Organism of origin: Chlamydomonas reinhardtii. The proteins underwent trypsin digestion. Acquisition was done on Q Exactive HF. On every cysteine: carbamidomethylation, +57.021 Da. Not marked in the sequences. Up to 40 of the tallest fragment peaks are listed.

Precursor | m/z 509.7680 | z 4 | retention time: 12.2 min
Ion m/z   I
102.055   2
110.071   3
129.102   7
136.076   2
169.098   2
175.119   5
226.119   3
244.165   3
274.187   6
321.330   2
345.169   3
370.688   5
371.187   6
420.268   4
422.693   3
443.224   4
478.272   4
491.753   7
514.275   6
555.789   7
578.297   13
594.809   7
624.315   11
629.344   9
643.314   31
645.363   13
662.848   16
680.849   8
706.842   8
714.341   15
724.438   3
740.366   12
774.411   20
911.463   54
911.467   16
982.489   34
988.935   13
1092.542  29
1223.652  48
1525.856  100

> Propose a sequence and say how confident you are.
AKQDAEAVLQAHENKEVR
Reliability: 0.99

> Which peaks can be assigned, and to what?
102.055 -> imm. E, 110.071 -> imm. H, 175.119 -> y_1, 274.187 -> y_2, 443.224 -> b_4, 491.753 -> y_8(2+), 555.789 -> y_9(2+), 643.314 -> b_6, 645.363 -> y_5, 714.341 -> b_7, 774.411 -> y_6, 911.467 -> y_7, 982.489 -> y_8, 1092.542 -> y_9-18, 1223.652 -> y_10

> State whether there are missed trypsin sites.
2: after K2 and K15.

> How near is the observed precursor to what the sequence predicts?
Using the theoretical m/z of 509.7684, one obtains an error of -0.9 ppm.

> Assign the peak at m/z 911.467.
mz=911.467; ion=y_7; description=the last 7 residues (HENKEVR), charge 1+

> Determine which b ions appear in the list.
b4, b6 and b7.